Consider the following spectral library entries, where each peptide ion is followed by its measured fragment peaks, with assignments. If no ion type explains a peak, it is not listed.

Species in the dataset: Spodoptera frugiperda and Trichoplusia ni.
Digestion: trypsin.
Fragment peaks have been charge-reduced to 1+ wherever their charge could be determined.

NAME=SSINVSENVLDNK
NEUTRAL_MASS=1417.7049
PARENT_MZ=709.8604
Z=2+
M/Z            Abundance [%]  assignment
============================================
129.102        7              y1-H2O
130.086        2              y1-NH3
147.076        5              a2
147.113        6              y1
175.072        8              b2
186.123        12             int(NV-CO)
214.118        9              int(NV)
217.082        1              int(SE)
228.134        18             int(IN)
229.118        1              int(LD)
261.156        18             y2
270.146        20             b3-H2O
283.139        2              int(NVS-H2O)
288.156        5              b3
301.152        2              int(NVS)
315.167        2              int(SIN)
327.204        2              int(INV)
331.124        7              int(SEN)
343.163        2              int(ENV)
376.184        16             y3
384.186        2              b4-H2O
385.175        2              b4-NH3
402.198        19             b4
414.234        2              int(SINV)
430.192        11             int(NVSE)
456.246        6              int(ENVL)
472.241        2              y4-NH3
473.274        2              a5
483.254        2              b5-H2O
484.241        5              b5-NH3
489.267        24             y4
501.267        11             b5
588.334        5              y5
702.374        12             y6
831.425        16             y7
901.426        6              y8-NH3
918.453        100            y8
1017.522       35             y9
1114.541       11             y10-NH3
1131.562       48             y10
Certainty: almost certain, 99%

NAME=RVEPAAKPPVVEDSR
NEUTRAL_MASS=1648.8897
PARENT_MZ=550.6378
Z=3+
M/Z            Abundance [%]  assignment
============================================
120.081        5              b2-NH3++
158.091        1              y1-NH3
175.120        2              y1
200.140        1              int(AK)
262.151        26             y2
385.221        6              b3
401.209        6              y7++
540.267        2              int(PVVED)
544.967        2              parent-NH3+++
596.352        10             a6
605.290        5              y5
624.347        26             b6
637.315        11             int(PPVVED)
694.875        9              b13++
704.361        2              y6
735.415        2              b7-NH3
752.442        61             b7
801.410        44             y7
825.456        6              parent++
849.495        17             b8
898.464        100            y8
1649.900       23             parent
Certainty: almost certain, 99%

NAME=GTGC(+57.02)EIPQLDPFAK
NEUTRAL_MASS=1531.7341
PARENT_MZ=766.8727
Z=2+
M/Z            Abundance [%]  assignment
============================================
120.081        2              imm. F
129.102        1              y1-H2O
133.043        3              imm. C(cam)
147.113        3              y1
159.077        1              b2
198.087        2              b3-H2O
213.086        1              int(DP)
217.134        1              int(PF-CO)
218.060        5              int(GC(+57.02))
218.150        3              y2
226.119        4              int(PQ)
245.128        1              int(PF)
290.081        4              int(C(+57.02)E)
316.166        3              int(PFA)
339.204        3              int(IPQ)
347.103        8              int(GC(+57.02)E)
376.124        1              b4
454.230        11             int(PQLD)
462.272        40             y4
487.164        4              b5-H2O
505.171        3              b5
577.299        5              y5
590.264        5              a6
600.242        5              b6-H2O
618.256        1              b6
690.382        3              y6
698.346        1              int(PQLDPF)
818.442        2              y7
897.483        2              y8-H2O
915.494        100            y8
1028.577       9              y9
1157.611       5              y10
Certainty: almost certain, 99%

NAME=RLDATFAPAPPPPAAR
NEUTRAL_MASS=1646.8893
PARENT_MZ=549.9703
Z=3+
M/Z            Abundance [%]  assignment
============================================
120.081        4              imm. F
141.103        2              int(AP-CO)
169.097        3              int(AP)
195.113        2              int(PP)
385.221        2              b3
414.246        4              y4
494.272        1              y5-NH3
511.299        24             y5
539.293        4              b5-H2O
557.305        7              b5
591.324        2              y6-NH3
608.352        46             y6
676.380        4              a6
686.363        3              b6-H2O
688.380        3              y7-NH3
704.374        16             b6
705.404        100            y7
747.416        12             a7
775.413        60             b7
872.465        1              b8
873.495        14             y9
915.506        21             a9
943.500        32             b9
Certainty: almost certain, 99%

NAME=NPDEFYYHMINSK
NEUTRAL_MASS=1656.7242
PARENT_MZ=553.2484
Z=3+
M/Z            Abundance [%]  assignment
============================================
120.081        11             imm. F
129.103        24             y1-H2O
130.086        4              y1-NH3
136.076        100            imm. Y
147.113        13             y1
195.076        5              b2-NH3
234.146        5              y2
365.189        13             y6++
446.720        7              y7++
461.270        5              y4
592.310        15             y5
657.803        5              y10-NH3++
729.374        16             y6
772.357        20             y12++
892.438        12             y7
1055.495       32             y8
1543.703       17             y12
Certainty: almost certain, 99%